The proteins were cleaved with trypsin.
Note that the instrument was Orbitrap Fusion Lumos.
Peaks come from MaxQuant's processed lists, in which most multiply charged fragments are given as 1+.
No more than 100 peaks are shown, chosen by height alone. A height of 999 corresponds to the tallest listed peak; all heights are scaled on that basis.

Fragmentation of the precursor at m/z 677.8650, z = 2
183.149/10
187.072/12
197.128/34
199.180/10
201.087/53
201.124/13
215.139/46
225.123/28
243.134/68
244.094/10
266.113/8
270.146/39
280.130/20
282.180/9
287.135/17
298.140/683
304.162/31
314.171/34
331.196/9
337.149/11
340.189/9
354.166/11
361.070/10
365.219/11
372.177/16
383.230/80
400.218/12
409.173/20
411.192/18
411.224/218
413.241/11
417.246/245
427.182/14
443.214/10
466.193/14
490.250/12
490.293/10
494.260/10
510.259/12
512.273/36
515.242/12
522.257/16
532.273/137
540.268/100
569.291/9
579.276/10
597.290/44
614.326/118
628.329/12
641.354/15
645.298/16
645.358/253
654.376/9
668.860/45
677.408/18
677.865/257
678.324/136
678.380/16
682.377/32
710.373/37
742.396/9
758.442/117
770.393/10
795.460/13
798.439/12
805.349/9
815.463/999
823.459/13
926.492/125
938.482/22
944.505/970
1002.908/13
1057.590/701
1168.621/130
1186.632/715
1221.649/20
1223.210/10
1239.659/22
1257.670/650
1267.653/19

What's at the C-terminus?
Arginine (R)

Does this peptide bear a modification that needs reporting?
The answer is no.

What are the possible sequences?
1) PAELEGLLDLER - 99%

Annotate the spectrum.
304.162 = y2; 417.246 = y3; 532.273 = y4; 645.358 = y5; 758.442 = y6; 815.463 = y7; 944.505 = y8; 1057.590 = y9; 1186.632 = y10; 1257.670 = y11; 298.140 = b3; 411.224 = b4; 540.268 = b5; 597.290 = b6; 710.373 = b7; 823.459 = b8; 938.482 = b9; 287.135 = y2-NH3; 400.218 = y3-NH3; 515.242 = y4-NH3; 628.329 = y5-NH3; 798.439 = y7-NH3; 926.492 = y8-H2O; 1168.621 = y10-H2O; 1239.659 = y11-H2O; 280.130 = b3-H2O; 522.257 = b5-H2O; 579.276 = b6-H2O; 270.146 = a3; 383.230 = a4; 512.273 = a5; 569.291 = a6; 682.377 = a7; 795.460 = a8; 668.860 = prec-H2O 2+; 677.865 = prec 2+; 187.072 = EG internal; 201.087 = AE internal; 215.139 = EL-CO internal; 225.123 = EL-H2O internal; 243.134 = EL internal; 314.171 = AEL internal; 354.166 = ELE-H2O internal; 372.177 = ELE internal; 413.241 = LEGL internal; 443.214 = AELE internal

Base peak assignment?
m/z 815.463 is identified as y7, representing the last 7 residues (GLLDLER), charge 1+.